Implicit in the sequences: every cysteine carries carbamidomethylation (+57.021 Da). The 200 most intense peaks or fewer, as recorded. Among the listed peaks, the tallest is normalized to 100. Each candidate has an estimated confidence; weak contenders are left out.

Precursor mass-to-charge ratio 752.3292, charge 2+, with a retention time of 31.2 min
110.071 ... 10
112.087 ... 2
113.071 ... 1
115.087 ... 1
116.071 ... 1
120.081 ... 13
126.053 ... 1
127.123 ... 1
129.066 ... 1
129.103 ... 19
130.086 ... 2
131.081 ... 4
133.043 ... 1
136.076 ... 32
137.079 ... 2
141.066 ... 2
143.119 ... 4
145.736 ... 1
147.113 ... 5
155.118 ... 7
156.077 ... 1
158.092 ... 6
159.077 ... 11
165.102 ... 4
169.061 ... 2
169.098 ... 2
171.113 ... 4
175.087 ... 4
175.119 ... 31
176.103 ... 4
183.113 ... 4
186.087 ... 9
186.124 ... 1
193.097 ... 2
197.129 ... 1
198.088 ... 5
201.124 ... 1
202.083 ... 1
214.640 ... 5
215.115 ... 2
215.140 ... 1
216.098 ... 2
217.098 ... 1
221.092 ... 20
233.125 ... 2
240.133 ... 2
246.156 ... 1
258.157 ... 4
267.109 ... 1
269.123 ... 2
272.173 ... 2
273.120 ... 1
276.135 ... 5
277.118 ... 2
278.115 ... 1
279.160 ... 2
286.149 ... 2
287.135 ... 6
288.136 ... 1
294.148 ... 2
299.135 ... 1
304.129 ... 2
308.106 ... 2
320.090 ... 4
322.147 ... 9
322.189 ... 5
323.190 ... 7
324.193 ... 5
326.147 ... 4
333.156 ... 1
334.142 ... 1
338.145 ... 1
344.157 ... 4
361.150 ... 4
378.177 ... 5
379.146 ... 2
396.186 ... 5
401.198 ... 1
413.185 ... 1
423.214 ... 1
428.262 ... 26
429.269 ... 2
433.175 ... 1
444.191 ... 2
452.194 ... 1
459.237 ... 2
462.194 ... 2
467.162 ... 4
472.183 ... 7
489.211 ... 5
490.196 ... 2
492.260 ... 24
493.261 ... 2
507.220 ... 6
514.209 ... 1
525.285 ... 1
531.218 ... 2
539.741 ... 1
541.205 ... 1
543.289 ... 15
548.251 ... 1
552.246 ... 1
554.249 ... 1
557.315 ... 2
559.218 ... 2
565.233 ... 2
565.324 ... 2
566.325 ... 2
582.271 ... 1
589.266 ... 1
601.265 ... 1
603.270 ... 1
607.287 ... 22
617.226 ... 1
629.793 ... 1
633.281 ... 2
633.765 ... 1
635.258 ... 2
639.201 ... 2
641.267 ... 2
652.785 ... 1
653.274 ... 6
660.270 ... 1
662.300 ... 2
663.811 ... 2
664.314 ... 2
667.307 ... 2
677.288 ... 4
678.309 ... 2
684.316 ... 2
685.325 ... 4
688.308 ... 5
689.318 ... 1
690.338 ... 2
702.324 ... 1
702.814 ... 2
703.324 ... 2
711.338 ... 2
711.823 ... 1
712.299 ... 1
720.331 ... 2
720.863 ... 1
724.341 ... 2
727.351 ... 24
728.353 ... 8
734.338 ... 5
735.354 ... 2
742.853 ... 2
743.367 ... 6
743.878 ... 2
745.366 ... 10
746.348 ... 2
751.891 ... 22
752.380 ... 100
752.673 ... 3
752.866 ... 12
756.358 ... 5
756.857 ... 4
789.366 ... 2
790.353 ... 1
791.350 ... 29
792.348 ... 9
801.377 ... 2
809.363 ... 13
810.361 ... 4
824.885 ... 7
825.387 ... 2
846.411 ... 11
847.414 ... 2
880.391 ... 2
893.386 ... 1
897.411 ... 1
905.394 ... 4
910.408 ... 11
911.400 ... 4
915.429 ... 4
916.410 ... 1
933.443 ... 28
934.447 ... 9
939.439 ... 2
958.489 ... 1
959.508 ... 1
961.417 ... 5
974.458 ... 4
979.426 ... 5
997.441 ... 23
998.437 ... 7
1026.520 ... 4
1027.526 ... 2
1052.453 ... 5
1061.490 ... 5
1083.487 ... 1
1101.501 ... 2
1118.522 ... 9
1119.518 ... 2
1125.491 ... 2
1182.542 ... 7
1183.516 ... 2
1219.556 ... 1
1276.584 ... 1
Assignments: 175.119: y1 +R | 492.260: y4 +GIM[Oxidation] | 607.287: y5 +D | 809.363: y6 +W[Oxidation] | 910.408: y7 +T | 997.441: y8 +S | 1125.491: y9 +Q | 221.092: b2 +YG | 507.220: b5 +TGQ | 158.092: y1-NH3 | 258.157: y2-CH4SO | 428.262: y4-CH4SO | 543.289: y5-CH4SO | 745.366: y6-CH4SO | 791.350: y6-H2O | 846.411: y7-CH4SO | 893.386: y7-NH3 | 933.443: y8-CH4SO | 979.426: y8-H2O | 554.249: y9-H2O^2+ | 1118.522: y10-CH4SO | 633.281: y11-H2O^2+ | 1276.584: y12-CH4SO | 304.129: b3-H2O | 361.150: b4-H2O | 489.211: b5-H2O | 490.196: b5-NH3 | 677.288: b7-H2O | 193.097: a2 | 294.148: a3 | 720.331: parent-CH4SO^2+ | 198.088: internal GTG-H2O | 216.098: internal GTG | 269.123: internal TGQ-H2O | 273.120: internal GQS | 287.135: internal TGQ | 344.157: internal GTGQ | 433.175: internal DGIM[Oxidation] | 112.087: imm R-NH3 | 136.076: imm Y | 137.079: imm Y iso1 | 288.136: internal TGQ iso1 | 429.269: y4-CH4SO iso1 | 493.261: y4 iso1 | 792.348: y6-H2O iso1 | 810.361: y6 iso1 | 847.414: y7-CH4SO iso1 | 934.447: y8-CH4SO iso1 | 998.437: y8 iso1 | 1119.518: y10-CH4SO iso1
Peptide candidates:
1) YGTGQSTW[Oxidation]DGIM[Oxidation]R	90%
Modifications: oxidation on W8 and oxidation on M12
Chemical formula: C63H94N18O23S
Mass error: -1.4 ppm
Bond coverage: 8 of 12
Precursor neutral mass: 1502.644 Da
Order not fixed by the main ion series: Y1-G2, T3-G4, G10-M12

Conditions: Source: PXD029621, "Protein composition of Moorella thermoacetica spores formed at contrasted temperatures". The biological material was derived from Moorella thermoacetica ATCC 39073. The sample: strain: ATCC 39073; material: spores; treatment: sporulation at 55 °C; medium: meat liver agar; extract: total spore protein extract. Cleaved with trypsin. Run on Exactive Plus, fragmented with HCD.